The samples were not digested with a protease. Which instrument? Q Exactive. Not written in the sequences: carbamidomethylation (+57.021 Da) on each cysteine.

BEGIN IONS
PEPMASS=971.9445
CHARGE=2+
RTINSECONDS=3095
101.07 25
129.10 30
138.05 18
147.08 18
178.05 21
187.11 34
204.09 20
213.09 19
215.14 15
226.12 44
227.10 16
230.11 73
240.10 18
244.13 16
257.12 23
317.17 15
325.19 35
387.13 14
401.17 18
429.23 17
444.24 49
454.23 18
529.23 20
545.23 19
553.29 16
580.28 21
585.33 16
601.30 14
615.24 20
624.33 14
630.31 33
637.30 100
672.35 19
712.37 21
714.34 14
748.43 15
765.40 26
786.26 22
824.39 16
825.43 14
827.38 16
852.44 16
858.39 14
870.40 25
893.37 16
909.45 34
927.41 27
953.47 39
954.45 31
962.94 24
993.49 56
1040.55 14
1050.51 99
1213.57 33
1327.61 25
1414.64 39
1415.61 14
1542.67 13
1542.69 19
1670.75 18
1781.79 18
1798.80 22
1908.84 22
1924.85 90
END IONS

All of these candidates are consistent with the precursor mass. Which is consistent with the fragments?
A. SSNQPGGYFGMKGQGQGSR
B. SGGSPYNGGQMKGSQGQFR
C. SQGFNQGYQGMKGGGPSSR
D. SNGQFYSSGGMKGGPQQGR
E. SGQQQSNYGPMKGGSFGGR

Answer: E (SGQQQSNYGPMKGGSFGGR). For the b and y ions, the match counts are 0 for A, 1 for B, 1 for C, 1 for D and 14 for E.

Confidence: confident, 99%
Assignments: y7+ at 637.30, y11+ at 1050.51, y10+ at 993.49, y14+ at 1414.64, y12+ at 1213.57, y8+ at 765.40, y13+ at 1327.61, Imm-Q at 101.07, precursor-H2O++ at 962.94, y17+ at 1798.80, y6+ at 580.28, b5+ at 529.23, y15+ at 1542.69, y16+ at 1670.75, b4+ at 401.17, y17-NH3+ at 1781.79, y16-NH3++ at 827.38, b8+ at 893.37